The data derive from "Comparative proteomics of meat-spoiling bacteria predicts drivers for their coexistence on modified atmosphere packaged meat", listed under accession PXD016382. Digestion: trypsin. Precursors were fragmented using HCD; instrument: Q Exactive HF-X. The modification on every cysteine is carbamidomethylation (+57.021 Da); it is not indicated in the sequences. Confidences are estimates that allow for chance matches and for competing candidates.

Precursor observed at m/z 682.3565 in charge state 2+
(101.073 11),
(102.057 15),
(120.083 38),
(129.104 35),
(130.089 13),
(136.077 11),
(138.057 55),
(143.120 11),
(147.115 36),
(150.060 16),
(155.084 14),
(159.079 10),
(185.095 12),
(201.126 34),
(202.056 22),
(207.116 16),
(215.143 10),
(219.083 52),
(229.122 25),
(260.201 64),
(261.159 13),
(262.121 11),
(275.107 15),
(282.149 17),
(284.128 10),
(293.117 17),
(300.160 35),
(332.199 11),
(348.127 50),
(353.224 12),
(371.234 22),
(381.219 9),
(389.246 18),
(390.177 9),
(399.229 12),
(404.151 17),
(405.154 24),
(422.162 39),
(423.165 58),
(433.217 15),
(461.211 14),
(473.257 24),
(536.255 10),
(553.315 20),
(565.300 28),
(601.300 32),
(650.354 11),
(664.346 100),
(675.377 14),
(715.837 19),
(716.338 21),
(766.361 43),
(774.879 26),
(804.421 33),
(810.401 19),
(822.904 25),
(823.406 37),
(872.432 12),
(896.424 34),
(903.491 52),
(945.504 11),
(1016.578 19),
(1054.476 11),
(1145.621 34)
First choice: AM(+15.99)EIVESQAELK 90%
Mods: oxidation on M2
Explained intensity: 35%
Bonds covered: 8 of 11
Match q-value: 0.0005
Precursor neutral mass: 1362.698 Da
Order not fixed by the main ion series: A1-M2, S7-A9
Identified fragments:
(101.073 11) immonium Q,
(102.057 15) immonium E,
(120.083 38) unassigned,
(129.104 35) y1-18,
(130.089 13) y1-17,
(136.077 11) unassigned,
(138.057 55) unassigned,
(143.120 11) unassigned,
(147.115 36) y1,
(150.060 16) unassigned,
(155.084 14) b2-64,
(159.079 10) unassigned,
(185.095 12) unassigned,
(201.126 34) unassigned,
(202.056 22) unassigned,
(207.116 16) unassigned,
(215.143 10) unassigned,
(219.083 52) b2,
(229.122 25) unassigned,
(260.201 64) y2,
(261.159 13) unassigned,
(262.121 11) unassigned,
(275.107 15) unassigned,
(282.149 17) unassigned,
(284.128 10) b3-64,
(293.117 17) unassigned,
(300.160 35) unassigned,
(332.199 11) unassigned,
(348.127 50) b3,
(353.224 12) unassigned,
(371.234 22) y3-18,
(381.219 9) unassigned,
(389.246 18) y3,
(390.177 9) internal M(+15.99)EI,
(399.229 12) unassigned,
(404.151 17) unassigned,
(405.154 24) unassigned,
(422.162 39) unassigned,
(423.165 58) unassigned,
(433.217 15) a4,
(461.211 14) b4,
(473.257 24) unassigned,
(536.255 10) unassigned,
(553.315 20) unassigned,
(565.300 28) unassigned,
(601.300 32) unassigned,
(650.354 11) parent-64^2,
(664.346 100) unassigned,
(675.377 14) y6,
(715.837 19) unassigned,
(716.338 21) unassigned,
(766.361 43) unassigned,
(774.879 26) unassigned,
(804.421 33) y7,
(810.401 19) unassigned,
(822.904 25) unassigned,
(823.406 37) unassigned,
(872.432 12) unassigned,
(896.424 34) unassigned,
(903.491 52) y8,
(945.504 11) unassigned,
(1016.578 19) y9,
(1054.476 11) unassigned,
(1145.621 34) y10